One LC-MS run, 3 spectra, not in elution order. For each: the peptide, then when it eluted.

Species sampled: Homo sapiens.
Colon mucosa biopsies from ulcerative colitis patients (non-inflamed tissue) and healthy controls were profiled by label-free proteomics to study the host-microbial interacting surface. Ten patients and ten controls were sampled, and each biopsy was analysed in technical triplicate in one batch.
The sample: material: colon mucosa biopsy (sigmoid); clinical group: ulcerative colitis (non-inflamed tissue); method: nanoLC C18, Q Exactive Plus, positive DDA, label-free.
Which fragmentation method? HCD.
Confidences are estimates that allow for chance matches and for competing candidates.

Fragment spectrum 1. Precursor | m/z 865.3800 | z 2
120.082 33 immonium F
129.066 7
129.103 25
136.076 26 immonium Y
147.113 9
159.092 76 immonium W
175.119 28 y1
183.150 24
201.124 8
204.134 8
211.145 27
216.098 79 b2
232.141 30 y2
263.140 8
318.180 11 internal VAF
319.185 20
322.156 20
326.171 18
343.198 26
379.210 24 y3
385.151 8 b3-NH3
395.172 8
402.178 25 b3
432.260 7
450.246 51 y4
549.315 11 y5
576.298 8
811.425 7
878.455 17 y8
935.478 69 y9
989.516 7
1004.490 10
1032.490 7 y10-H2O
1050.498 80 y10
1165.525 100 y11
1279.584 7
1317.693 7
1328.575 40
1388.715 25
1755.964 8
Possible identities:
* TNWYDN[+0.9840]GSNQVAFGR (high)
Recorded at 122.6 min

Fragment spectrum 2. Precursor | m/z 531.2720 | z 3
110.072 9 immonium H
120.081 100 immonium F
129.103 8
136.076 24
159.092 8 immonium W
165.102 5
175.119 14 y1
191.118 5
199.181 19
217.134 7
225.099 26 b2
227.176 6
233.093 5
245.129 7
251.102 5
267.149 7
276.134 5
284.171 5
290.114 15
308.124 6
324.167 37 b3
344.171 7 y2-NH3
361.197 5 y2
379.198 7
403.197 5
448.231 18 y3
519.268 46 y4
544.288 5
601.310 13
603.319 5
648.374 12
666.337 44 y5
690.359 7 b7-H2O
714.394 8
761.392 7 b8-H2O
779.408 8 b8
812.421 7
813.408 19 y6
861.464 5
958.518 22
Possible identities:
* SHVPLSSAFFASWR (high)
Recorded at 147.3 min

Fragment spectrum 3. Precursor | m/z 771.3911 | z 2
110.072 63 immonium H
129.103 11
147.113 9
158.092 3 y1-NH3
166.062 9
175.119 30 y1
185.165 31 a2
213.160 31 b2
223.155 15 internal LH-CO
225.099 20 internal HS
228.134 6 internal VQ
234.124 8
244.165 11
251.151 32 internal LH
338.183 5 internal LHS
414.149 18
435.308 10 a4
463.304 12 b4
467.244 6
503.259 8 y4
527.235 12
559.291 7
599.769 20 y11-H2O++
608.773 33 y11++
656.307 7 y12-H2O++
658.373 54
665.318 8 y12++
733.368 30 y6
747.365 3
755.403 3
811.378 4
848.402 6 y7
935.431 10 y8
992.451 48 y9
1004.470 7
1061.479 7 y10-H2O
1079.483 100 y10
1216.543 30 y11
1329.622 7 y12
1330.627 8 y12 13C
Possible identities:
* VILHSGSDMVQAER (high)
Recorded at 45.8 min